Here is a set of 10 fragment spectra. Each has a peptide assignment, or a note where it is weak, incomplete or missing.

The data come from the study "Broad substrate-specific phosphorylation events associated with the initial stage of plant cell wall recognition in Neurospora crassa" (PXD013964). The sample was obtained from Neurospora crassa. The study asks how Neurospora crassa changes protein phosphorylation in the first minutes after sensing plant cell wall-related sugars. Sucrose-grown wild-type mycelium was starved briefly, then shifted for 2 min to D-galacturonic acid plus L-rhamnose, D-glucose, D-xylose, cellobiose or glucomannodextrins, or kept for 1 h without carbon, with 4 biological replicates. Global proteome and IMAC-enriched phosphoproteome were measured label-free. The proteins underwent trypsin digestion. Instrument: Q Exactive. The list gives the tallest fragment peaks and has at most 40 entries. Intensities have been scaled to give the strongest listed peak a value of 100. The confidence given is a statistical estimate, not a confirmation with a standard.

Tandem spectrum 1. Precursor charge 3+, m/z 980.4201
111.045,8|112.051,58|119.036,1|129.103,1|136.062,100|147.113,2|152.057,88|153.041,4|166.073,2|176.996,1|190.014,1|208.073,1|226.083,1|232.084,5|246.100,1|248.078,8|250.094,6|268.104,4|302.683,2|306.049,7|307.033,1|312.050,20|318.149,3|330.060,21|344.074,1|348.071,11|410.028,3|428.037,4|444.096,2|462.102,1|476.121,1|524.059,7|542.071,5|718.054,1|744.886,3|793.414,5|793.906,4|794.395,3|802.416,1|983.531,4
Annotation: 147.11 y1; 983.53 y9; 129.10 y1-H2O; 744.89 y14-H3PO4^2; 793.41 y15-H3PO4^2
Peptide call: T[Phospho]M[Oxidation]THTATSNTNPPPS[Phospho]NQPQQQQGGIK
Conf.: very weak
Alternatives: TM[Oxidation]THT[Phospho]ATSNTNPPPS[Phospho]NQPQQQQGGIK (very weak); TM[Oxidation]T[Phospho]HTATSNTNPPPS[Phospho]NQPQQQQGGIK (very weak); TM[Oxidation]THTATS[Phospho]NTNPPPS[Phospho]NQPQQQQGGIK (very weak)

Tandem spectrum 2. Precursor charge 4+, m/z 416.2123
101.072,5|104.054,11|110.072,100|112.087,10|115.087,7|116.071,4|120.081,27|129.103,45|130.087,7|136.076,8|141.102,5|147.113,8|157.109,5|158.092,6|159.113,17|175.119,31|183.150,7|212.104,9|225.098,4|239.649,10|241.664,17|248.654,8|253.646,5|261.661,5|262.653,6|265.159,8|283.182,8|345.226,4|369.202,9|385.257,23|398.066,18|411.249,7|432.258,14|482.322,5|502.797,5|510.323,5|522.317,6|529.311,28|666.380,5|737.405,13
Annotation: 175.12 y1; 385.26 y3; 522.32 y4; 261.66 y4^2; 737.41 y7; 369.20 y7^2; 157.11 y1-H2O; 158.09 y1-NH3; 411.25 b4-H3PO4; 104.05 imm M; 110.07 imm H; 112.09 imm R-NH3
Peptide call: RKGS[Phospho]VMSVGSAHPLR
Conf.: weak
Alternatives: RKGSVMS[Phospho]VGSAHPLR (weak)

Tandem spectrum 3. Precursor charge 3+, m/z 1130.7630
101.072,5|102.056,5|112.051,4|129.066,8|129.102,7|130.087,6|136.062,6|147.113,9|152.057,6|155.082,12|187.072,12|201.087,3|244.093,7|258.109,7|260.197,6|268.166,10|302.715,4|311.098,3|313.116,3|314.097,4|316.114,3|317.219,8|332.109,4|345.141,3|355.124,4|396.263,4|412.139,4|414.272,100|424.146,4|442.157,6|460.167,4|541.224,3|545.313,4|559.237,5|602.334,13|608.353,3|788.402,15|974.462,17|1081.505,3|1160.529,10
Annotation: 147.11 y1; 260.20 y2; 317.22 y3; 414.27 y4; 545.31 y5; 602.33 y6; 788.40 y8; 974.46 y10; 1160.53 y12; 129.07 b2; 258.11 b3; 345.14 b4; 460.17 b5; 559.24 b6; 129.10 y1-H2O; 130.09 y1-NH3; 396.26 y4-H2O; 442.16 b5-H2O; 541.22 b6-H2O; 101.07 a2; 155.08 int. PG; 187.07 int. GE; 201.09 int. AE; 244.09 int. EGG; 268.17 int. PGL; 314.10 int. ESD-H2O; 316.11 int. GEE; 332.11 int. ESD; 102.06 imm E
Peptide call: GAESDVGNGEASGDGEEGGSS[Phospho]DGEGEGEGEGMPGLK
Conf.: very weak
Alternatives: GAESDVGNGEASGDGEEGGS[Phospho]SDGEGEGEGEGMPGLK (very weak); GAESDVGNGEAS[Phospho]GDGEEGGSSDGEGEGEGEGMPGLK (very weak)

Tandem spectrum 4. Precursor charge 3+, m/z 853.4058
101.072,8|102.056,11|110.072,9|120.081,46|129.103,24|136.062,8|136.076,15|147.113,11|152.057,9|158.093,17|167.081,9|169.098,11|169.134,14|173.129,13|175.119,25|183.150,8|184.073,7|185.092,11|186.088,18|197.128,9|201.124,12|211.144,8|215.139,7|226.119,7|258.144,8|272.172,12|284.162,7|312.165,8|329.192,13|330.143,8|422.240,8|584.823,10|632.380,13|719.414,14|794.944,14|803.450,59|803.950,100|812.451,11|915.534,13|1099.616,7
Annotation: 147.11 y1; 422.24 y3; 632.38 y5; 719.41 y6; 915.53 y8; 1099.62 y10; 186.09 b2; 129.10 y1-H2O; 258.14 y2-NH3; 584.82 y11-H3PO4^2; 158.09 a2; 284.16 int. SPV; 101.07 imm Q; 102.06 imm E; 120.08 imm F; 136.08 imm Y
Peptide call: NASSEITLSEPYS[Phospho]PSPVSPLFQK
Conf.: moderate
Alternatives: NASSEITLSEPYSPS[Phospho]PVSPLFQK (very weak)

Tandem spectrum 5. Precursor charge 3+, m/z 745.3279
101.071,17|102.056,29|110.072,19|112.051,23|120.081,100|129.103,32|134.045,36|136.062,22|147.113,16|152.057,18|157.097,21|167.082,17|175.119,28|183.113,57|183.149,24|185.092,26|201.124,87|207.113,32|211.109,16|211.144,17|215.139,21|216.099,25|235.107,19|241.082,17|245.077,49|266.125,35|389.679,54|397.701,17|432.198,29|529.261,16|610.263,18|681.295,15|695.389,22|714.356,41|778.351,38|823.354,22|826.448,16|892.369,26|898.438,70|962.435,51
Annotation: 175.12 y1; 610.26 y6; 681.30 y7; 778.35 y8; 389.68 y8^2; 962.44 y10; 266.13 b2; 823.35 b7; 714.36 y8-CH4SO; 898.44 y10-CH4SO; 432.20 b4-H3PO4; 892.37 b8-H2O; 216.10 int. AGS; 101.07 imm Q; 110.07 imm H; 120.08 imm F
Peptide call: HQPS[Phospho]PPVSFSQPSPAGSM[Oxidation]GSR
Conf.: strong
Bond coverage: 7 of 20 | Order not fixed by the main ion series: H1-Q2, P3-V7, S8-Q11, P12-S13, G16-S20

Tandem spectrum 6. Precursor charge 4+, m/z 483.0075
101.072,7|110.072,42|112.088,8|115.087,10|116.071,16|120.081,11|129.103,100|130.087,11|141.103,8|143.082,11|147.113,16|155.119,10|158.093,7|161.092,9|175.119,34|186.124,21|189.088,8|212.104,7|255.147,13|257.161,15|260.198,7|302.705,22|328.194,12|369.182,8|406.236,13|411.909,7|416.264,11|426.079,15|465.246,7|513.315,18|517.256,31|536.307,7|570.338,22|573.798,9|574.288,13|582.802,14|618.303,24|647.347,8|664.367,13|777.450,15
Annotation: 175.12 y1; 416.26 y3; 513.32 y4; 257.16 y4^2; 570.34 y5; 158.09 y1-NH3; 101.07 imm Q; 112.09 imm R-NH3
Peptide call: KAARPAQENIS[Phospho]LGPQIR
Conf.: strong
Bond coverage: 4 of 16 | Order not fixed by the main ion series: K1-L12, Q15-I16

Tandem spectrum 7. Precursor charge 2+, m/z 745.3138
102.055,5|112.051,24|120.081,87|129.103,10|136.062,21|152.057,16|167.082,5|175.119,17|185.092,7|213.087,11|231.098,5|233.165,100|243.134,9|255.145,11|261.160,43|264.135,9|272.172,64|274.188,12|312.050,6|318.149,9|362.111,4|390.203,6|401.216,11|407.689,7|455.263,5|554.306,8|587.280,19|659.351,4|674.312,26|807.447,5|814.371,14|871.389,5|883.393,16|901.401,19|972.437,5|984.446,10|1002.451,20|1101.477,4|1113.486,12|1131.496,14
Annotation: 175.12 y1; 272.17 y2; 401.22 y3; 587.28 y5; 674.31 y6; 261.16 b2; 390.20 b3; 255.15 y2-NH3; 814.37 y8-H3PO4; 407.69 y8-H3PO4^2; 901.40 y9-H3PO4; 1002.45 y10-H3PO4; 1131.50 y11-H3PO4; 233.17 a2; 213.09 int. ET-H2O; 231.10 int. ET; 243.13 int. LE; 102.06 imm E; 120.08 imm F
Peptide call: FLETSS[Phospho]ASGEEPR
Conf.: strong
Bond coverage: 7 of 12 | Order not fixed by the main ion series: F1-L2, T4-A7, G9-E10

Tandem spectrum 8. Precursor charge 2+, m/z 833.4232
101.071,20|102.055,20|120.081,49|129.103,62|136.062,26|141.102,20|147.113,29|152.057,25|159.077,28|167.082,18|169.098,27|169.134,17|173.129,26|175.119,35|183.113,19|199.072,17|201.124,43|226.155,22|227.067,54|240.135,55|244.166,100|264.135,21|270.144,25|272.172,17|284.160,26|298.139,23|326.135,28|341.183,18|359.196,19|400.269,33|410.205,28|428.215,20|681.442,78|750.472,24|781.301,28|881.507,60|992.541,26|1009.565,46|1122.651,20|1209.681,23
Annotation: 147.11 y1; 244.17 y2; 400.27 y3; 681.44 y6; 159.08 b2; 359.20 b4; 129.10 y1-H2O; 226.16 y2-H2O; 881.51 y8-H3PO4; 1009.57 y9-H3PO4; 1122.65 y10-H3PO4; 1209.68 y11-H3PO4; 240.14 b3-H2O; 341.18 b4-H2O; 428.22 b5-H2O; 141.10 int. PA-CO; 169.10 int. PA; 173.13 int. VT-CO; 183.11 int. VT-H2O; 201.12 int. VT; 101.07 imm Q
Peptide call: ASVTSIQMS[Phospho]PALRPK
Conf.: very strong
Bond coverage: 6 of 14 | Order not fixed by the main ion series: A1-S2, V3-T4, S5-S9, P10-L12

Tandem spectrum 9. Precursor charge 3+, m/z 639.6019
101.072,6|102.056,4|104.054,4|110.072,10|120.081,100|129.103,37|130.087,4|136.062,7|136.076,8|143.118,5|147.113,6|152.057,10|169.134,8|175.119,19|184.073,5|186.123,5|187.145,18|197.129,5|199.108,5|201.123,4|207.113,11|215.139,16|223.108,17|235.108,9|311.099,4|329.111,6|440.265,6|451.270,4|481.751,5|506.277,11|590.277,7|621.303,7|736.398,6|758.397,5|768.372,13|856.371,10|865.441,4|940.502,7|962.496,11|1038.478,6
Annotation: 175.12 y1; 506.28 y4; 621.30 y5; 768.37 y6; 590.28 y10-NH3^2; 329.11 b4-H3PO4; 101.07 imm Q; 104.05 imm M; 120.08 imm F
Peptide call: SGS[Phospho]DFFQDGKFDTVMR
Conf.: weak
Alternatives: S[Phospho]GSDFFQDGKFDTVMR (weak)

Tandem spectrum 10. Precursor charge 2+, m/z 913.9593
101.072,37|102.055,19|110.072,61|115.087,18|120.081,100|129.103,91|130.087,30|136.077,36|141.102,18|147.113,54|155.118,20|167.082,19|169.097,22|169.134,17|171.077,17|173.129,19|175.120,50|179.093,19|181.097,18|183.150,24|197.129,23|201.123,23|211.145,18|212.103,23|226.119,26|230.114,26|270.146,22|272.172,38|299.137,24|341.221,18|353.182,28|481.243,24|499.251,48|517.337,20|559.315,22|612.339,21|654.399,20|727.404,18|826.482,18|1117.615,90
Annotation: 147.11 y1; 517.34 y5; 654.40 y6; 826.48 y8; 1117.62 y11; 559.32 y11^2; 201.12 b2; 129.10 y1-H2O; 130.09 y1-NH3; 270.15 b3-H2O; 499.25 b5-H3PO4; 612.34 b6-H3PO4; 173.13 a2; 101.07 imm Q; 110.07 imm H
Peptide call: SIST[Phospho]QLPGHTAHGLSLK
Conf.: very weak
Alternatives: SIS[Phospho]TQLPGHTAHGLSLK (very weak); S[Phospho]ISTQLPGHTAHGLSLK (very weak)